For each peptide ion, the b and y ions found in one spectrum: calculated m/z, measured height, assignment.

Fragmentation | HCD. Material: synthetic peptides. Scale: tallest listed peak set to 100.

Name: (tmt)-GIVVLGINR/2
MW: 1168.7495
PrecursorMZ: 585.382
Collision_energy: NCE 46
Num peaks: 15
175.119 56 y1
287.192 45 b1
289.162 10 y2
400.276 66 b2
402.246 4 y3
459.267 13 y4
499.344 100 b3
572.352 12 y5
598.413 78 b4
671.420 11 y6
711.497 21 b5
768.518 32 b6
770.488 9 y7
881.602 1 b7
883.572 3 y8

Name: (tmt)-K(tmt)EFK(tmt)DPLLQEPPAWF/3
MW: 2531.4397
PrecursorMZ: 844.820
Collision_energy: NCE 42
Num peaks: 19
166.086 4 y1
294.218 2 b1++
352.166 8 y2
358.739 2 b2++
520.255 4 y4
587.428 7 b1
610.902 8 b4++
617.308 14 y5
668.416 100 b5++
716.471 8 b2
716.942 6 b6++
773.484 25 b7++
830.026 13 b8++
863.539 3 b3
894.055 8 b9++
958.577 4 b10++
1007.103 1 b11++
1335.824 5 b5
1545.961 1 b7

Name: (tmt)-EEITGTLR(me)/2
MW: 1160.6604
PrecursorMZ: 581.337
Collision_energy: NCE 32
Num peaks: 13
189.135 100 y1
302.219 5 y2
359.213 29 b1
460.288 8 y4
488.255 32 b2
561.336 17 y5
601.339 24 b3
674.420 22 y6
702.387 13 b4
759.409 15 b5
803.462 19 y7
860.456 42 b6
973.540 19 b7

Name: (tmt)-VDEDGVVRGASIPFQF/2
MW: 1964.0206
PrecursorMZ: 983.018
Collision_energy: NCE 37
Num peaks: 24
166.086 9 y1
294.145 34 y2
329.239 53 b1
441.213 9 y3
444.266 100 b2
538.266 59 y4
550.301 21 b8++
573.308 19 b3
614.330 6 b10++
657.846 57 b11++
688.335 94 b4
714.388 46 b12++
745.357 22 b5
762.915 33 b13++
836.449 42 b14++
844.425 47 b6
900.478 56 b15++
943.493 25 b7
1277.700 88 y12
1314.685 24 b11
1392.727 24 y13
1427.769 24 b12
1521.770 21 y14
1636.797 16 y15

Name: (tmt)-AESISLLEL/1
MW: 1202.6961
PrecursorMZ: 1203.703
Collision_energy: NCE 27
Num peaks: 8
301.207 9 b1
430.250 23 b2
517.282 26 b3
630.366 63 b4
717.398 53 b5
830.482 81 b6
943.566 100 b7
1072.609 98 b8

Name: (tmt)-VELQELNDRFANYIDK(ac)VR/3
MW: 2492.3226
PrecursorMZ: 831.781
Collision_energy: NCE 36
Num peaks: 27
175.119 53 y1
274.187 8 y2
329.239 23 b1
444.293 100 y3
458.281 33 b2
559.320 15 y4
571.365 25 b3
662.362 51 y10++
663.864 15 b9++
672.404 11 y5
699.424 31 b4
772.917 4 b11++
828.466 45 b5
829.939 23 b12++
833.439 20 y13++
835.467 15 y6
897.960 13 y14++
911.470 16 b13++
941.551 11 b6
949.510 12 y7
1018.532 11 y16++
1020.547 13 y8
1025.526 45 b15++
1083.053 8 y17++
1160.113 12 b17++
1167.616 16 y9
1170.620 51 b8